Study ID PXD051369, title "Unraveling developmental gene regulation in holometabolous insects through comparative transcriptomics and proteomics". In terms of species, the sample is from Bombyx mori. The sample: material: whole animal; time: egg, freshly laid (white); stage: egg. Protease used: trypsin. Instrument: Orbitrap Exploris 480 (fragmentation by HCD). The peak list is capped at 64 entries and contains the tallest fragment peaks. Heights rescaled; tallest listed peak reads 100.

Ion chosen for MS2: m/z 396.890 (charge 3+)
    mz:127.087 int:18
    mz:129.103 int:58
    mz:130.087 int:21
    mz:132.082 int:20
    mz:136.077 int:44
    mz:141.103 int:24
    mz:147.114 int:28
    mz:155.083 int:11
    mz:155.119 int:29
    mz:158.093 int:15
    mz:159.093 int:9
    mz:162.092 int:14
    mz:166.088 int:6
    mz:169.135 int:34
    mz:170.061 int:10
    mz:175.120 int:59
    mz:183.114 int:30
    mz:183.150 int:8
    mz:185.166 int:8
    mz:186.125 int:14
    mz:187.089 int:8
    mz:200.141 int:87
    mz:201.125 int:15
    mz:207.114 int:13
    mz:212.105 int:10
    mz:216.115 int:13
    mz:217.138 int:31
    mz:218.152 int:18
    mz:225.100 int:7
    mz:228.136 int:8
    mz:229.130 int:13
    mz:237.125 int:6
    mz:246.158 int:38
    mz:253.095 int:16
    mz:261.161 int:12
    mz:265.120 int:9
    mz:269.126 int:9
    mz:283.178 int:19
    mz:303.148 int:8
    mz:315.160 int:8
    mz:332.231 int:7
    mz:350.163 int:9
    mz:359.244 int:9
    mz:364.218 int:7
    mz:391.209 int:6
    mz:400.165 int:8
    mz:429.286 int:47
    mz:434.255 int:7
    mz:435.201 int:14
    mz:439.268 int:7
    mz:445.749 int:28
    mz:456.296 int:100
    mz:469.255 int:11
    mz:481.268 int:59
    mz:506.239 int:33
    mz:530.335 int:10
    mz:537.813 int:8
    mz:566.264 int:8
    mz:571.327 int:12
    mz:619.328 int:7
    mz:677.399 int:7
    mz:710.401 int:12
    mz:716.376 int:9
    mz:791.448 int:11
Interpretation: NLAYRDPIAR, probability 99%
Elemental formula: C52H85N17O15 | Calculated monoisotopic mass: 1187.6411 Da | Share of listed intensity explained: 45% | Backbone bonds with an ion: 9 of 9 | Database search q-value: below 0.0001 | Precursor neutral mass: 1187.648 Da | Stretches of unproven order: none
Fragment assignments: 175.120 is y1; 246.158 is y2; 359.244 is y3; 456.296 is y4; 571.327 is y5; 364.218 is y6^2; 445.749 is y7^2; 481.268 is y8^2; 537.813 is y9^2; 228.136 is b2; 158.093 is y1-17; 229.130 is y2-17; 439.268 is y4-17; 710.401 is y6-17; 200.141 is a2; 391.209 is internal-AYR; 435.201 is internal-YRD; 506.239 is internal-AYRD; 136.077 is Imm-Y